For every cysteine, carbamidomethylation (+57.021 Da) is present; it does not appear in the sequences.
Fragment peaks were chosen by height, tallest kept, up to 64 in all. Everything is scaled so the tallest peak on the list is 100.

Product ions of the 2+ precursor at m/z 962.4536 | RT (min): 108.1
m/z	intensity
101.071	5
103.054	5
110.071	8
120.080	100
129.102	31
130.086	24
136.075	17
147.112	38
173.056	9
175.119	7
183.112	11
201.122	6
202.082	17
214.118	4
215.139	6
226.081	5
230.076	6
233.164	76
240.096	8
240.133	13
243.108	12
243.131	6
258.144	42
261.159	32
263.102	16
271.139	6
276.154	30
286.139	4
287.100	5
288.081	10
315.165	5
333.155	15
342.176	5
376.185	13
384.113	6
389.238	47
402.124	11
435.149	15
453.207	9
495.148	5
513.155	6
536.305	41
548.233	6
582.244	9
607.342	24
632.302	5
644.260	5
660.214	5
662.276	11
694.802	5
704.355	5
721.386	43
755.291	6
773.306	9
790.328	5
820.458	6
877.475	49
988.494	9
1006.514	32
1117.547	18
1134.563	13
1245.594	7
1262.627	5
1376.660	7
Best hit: LFDGDNQQEGVNAFLEK
Confidence: 99%
Elemental formula: C84H126N22O30 | Backbone bonds with an ion: 14 of 16 | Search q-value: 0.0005
Labelled peaks:
y1 +K 147.112
y2 +E 276.154
y3 +L 389.238
y4 +F 536.305
y5 +A 607.342
y6 +N 721.386
y7 +V 820.458
y8 +G 877.475
y9 +E 1006.514
y10 +Q 1134.563
y11 +Q 1262.627
y12 +N 1376.660
b2 +LF 261.159
b3 +D 376.185
b5 +GD 548.233
b6 +N 662.276
b7 +Q 790.328
y1-H2O 129.102
y1-NH3 130.086
y2-H2O 258.144
y6-NH3 704.355
y10-NH3 1117.547
y11-NH3 1245.594
b6-H2O 644.260
b7-NH3 773.306
a2 233.164
internal DG 173.056
internal DN-CO 202.082
internal VN 214.118
internal LE-CO 215.139
internal DN 230.076
internal NQ 243.108
internal LE 243.131
internal FD 263.102
internal GVN 271.139
internal EGV 286.139
internal GDN 287.100
internal DGD 288.081
internal NAF 333.155
internal GVNA 342.176
internal DGDN 402.124
internal FDGD 435.149
imm(Q) 101.071
imm(F) 120.080

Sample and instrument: The sample was digested using trypsin. MS/MS on Q Exactive, fragmentation by HCD.